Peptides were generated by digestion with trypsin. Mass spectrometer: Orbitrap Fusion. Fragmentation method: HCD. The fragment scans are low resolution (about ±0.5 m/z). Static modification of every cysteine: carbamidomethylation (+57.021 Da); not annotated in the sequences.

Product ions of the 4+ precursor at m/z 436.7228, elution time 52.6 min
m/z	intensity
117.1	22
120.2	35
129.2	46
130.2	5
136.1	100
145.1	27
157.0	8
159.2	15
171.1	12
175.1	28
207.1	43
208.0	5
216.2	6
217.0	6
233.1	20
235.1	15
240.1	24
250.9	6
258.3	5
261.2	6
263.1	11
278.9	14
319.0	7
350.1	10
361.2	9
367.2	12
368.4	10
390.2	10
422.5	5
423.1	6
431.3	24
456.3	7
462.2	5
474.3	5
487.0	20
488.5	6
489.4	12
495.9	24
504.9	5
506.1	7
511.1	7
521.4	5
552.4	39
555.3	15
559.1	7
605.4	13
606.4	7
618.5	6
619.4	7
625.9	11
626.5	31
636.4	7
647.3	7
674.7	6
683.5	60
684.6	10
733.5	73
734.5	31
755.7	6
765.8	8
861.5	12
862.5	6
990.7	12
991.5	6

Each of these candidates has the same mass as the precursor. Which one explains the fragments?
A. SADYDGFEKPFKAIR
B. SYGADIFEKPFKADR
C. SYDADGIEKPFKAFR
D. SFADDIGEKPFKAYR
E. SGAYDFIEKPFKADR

Choose E, SGAYDFIEKPFKADR. Matched b and y ions: 6 for A, 18 for B, 6 for C, 5 for D and 20 for E.

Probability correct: 0.99
Annotation:
117.1	a2
120.2	F immonium
136.1	Y immonium
145.1	b2
157.0	y1-H2O
175.1	y1
216.2	b3
361.2	y3
367.2	y6++
431.3	y7++
487.0	y8-H2O++
489.4	y4
495.9	y8++
552.4	y9++
625.9	y10++
636.4	y5
683.5	y11++
733.5	y6
734.5	y6 iso1
861.5	y7
862.5	y7 iso1
990.7	y8
991.5	y8 iso1